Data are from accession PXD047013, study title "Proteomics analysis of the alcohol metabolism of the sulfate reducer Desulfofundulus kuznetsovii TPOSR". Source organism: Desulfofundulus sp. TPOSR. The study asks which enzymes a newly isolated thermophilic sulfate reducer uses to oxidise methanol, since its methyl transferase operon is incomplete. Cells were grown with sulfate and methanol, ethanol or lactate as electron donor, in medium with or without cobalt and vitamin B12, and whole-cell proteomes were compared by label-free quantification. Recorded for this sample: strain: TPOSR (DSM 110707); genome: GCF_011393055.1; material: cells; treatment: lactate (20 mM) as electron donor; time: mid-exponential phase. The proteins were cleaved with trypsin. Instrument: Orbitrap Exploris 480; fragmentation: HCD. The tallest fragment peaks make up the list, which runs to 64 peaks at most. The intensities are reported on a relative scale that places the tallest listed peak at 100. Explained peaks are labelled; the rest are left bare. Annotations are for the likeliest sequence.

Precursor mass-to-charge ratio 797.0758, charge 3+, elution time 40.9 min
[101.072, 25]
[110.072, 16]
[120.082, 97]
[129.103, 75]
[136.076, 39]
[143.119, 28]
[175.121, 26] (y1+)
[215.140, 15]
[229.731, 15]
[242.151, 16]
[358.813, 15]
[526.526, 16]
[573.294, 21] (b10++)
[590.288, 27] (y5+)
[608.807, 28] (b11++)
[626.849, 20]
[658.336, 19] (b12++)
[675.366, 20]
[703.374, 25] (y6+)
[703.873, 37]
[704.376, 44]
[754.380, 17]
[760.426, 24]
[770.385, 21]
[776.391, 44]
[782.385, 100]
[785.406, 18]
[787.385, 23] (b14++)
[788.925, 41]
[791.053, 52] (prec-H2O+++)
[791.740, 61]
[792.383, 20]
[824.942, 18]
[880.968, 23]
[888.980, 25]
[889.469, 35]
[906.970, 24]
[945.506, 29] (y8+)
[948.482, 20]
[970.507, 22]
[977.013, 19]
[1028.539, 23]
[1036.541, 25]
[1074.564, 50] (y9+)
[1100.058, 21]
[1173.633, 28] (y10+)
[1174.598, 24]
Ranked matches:
1) IREAKGDLM(ox)DAVEEILAETNR, 0.90
Formula: C99H169N29O37S | Calculated mass: 2388.1955 Da | Intensity explained: 23% | Backbone bonds with an ion: 8 of 20 | Protein match: Ribonucleoside-triphosphate reductase class III catalytic subunit (SAMN02745219_00654, A0A1M6CET6) | Position in protein: 94-114